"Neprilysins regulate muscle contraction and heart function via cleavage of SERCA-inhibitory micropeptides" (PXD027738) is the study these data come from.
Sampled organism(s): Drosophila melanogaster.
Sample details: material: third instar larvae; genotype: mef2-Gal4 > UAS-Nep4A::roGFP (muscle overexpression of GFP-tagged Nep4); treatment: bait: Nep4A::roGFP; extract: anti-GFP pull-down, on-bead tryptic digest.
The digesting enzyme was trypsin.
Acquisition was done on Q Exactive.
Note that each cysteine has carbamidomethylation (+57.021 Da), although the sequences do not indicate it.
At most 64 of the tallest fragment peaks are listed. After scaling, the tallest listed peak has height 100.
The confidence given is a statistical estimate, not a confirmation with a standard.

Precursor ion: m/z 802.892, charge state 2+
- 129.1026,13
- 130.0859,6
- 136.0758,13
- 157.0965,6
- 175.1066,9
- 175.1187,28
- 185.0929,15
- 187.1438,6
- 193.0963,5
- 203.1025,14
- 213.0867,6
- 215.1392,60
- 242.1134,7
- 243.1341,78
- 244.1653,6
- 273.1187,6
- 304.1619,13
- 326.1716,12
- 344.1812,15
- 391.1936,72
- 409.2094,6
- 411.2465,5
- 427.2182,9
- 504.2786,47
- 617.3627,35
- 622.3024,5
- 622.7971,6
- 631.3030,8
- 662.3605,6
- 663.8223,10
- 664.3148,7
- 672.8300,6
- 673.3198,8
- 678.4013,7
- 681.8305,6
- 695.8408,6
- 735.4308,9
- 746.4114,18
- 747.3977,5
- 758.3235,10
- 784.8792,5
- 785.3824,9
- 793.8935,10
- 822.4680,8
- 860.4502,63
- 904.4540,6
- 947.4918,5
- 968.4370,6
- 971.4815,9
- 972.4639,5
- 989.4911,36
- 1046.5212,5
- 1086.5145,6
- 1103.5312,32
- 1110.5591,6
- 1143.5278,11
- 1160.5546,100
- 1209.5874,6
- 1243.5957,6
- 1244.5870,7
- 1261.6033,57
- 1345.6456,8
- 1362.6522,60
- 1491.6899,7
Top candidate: LETTGNENELLSER
Confidence: very strong
Mods: none; Elemental formula: C65H109N19O28; Calculated monoisotopic mass: 1603.7689 Da; Bonds covered: 13 of 13; Observed mass: 1603.769 Da; Stretches of unproven order: none
Ions assigned:
- 129.1026,13 n/a
- 130.0859,6 n/a
- 136.0758,13 n/a
- 157.0965,6 n/a
- 175.1066,9 int. TT-28
- 175.1187,28 y1
- 185.0929,15 int. TT-18
- 187.1438,6 n/a
- 193.0963,5 n/a
- 203.1025,14 int. TT
- 213.0867,6 n/a
- 215.1392,60 a2
- 242.1134,7 n/a
- 243.1341,78 b2
- 244.1653,6 n/a
- 273.1187,6 int. TGN
- 304.1619,13 y2
- 326.1716,12 b3-18
- 344.1812,15 b3
- 391.1936,72 y3
- 409.2094,6 n/a
- 411.2465,5 n/a
- 427.2182,9 b4-18
- 504.2786,47 y4
- 617.3627,35 y5
- 622.3024,5 y11-18^2
- 622.7971,6 y11-17^2
- 631.3030,8 y11^2
- 662.3605,6 n/a
- 663.8223,10 n/a
- 664.3148,7 n/a
- 672.8300,6 y12-18^2
- 673.3198,8 y12-17^2
- 678.4013,7 n/a
- 681.8305,6 y12^2
- 695.8408,6 n/a
- 735.4308,9 n/a
- 746.4114,18 y6
- 747.3977,5 n/a
- 758.3235,10 n/a
- 784.8792,5 n/a
- 785.3824,9 n/a
- 793.8935,10 parent-18^2
- 822.4680,8 n/a
- 860.4502,63 y7
- 904.4540,6 n/a
- 947.4918,5 n/a
- 968.4370,6 n/a
- 971.4815,9 y8-18
- 972.4639,5 y8-17
- 989.4911,36 y8
- 1046.5212,5 n/a
- 1086.5145,6 y9-17
- 1103.5312,32 y9
- 1110.5591,6 n/a
- 1143.5278,11 y10-17
- 1160.5546,100 y10
- 1209.5874,6 n/a
- 1243.5957,6 y11-18
- 1244.5870,7 y11-17
- 1261.6033,57 y11
- 1345.6456,8 n/a
- 1362.6522,60 y12
- 1491.6899,7 y13